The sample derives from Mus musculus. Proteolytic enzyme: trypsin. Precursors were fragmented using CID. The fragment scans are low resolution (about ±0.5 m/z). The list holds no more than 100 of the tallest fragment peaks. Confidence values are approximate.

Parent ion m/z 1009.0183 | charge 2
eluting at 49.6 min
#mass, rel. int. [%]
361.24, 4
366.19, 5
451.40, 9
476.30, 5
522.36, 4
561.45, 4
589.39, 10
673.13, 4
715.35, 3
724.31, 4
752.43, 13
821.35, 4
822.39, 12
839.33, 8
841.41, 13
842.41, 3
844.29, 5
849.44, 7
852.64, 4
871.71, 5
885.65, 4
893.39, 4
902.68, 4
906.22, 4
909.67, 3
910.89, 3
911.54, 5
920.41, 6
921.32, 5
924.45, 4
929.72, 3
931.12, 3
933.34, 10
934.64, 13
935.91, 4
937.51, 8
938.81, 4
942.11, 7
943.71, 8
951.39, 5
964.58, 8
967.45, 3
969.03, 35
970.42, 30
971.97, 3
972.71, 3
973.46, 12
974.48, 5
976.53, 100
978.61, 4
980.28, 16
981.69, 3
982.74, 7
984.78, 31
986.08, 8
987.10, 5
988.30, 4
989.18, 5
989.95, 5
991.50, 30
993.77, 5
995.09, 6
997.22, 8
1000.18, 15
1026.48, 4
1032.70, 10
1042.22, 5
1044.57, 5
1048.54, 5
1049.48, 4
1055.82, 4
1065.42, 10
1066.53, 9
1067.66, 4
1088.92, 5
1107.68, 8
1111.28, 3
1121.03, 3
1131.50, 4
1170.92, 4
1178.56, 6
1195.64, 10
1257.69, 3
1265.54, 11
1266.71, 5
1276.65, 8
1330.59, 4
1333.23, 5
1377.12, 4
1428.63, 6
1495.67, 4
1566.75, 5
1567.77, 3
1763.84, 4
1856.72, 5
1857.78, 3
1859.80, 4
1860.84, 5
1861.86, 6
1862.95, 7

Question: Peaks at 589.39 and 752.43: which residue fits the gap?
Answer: Gap of 163.04 observed, consistent with residue mass 163.06 for tyrosine (Y).

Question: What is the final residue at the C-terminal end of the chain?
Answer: Lysine, written K.

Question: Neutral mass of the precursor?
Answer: The m/z less the proton mass (1.00728), all multiplied by 2, is 2016.022 Da.

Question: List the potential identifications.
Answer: [TMTpro]-GNIYSLNEGY[Phospho]AK[TMTpro]
Estimated probability: 99%

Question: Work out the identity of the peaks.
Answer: y1 at 451.40, b2 at 476.30, y2 at 522.36, a3 at 561.45, b3 at 589.39, b4 at 752.43, b5-H2O at 821.35, y4 or b5-NH3 at 822.39, b5 at 839.33, y5-H2O at 933.34, b6-H2O at 934.64, y5 at 951.39, p-H2O++ at 1000.18, y6 at 1065.42, b8 at 1195.64, y8 at 1265.54, y8 isotope at 1266.71, y9 at 1428.63, b10 at 1495.67, b11 at 1566.75, b11 isotope at 1567.77

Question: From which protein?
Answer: Fructose-1,6-bisphosphatase 1 (Fbp1, Q9QXD6), residues 207 to 218; it is shared, with other genes numbering 1.

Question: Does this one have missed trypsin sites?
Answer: No site was missed.

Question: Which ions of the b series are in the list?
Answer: b2, b3, b4, b5, b8, b10 and b11.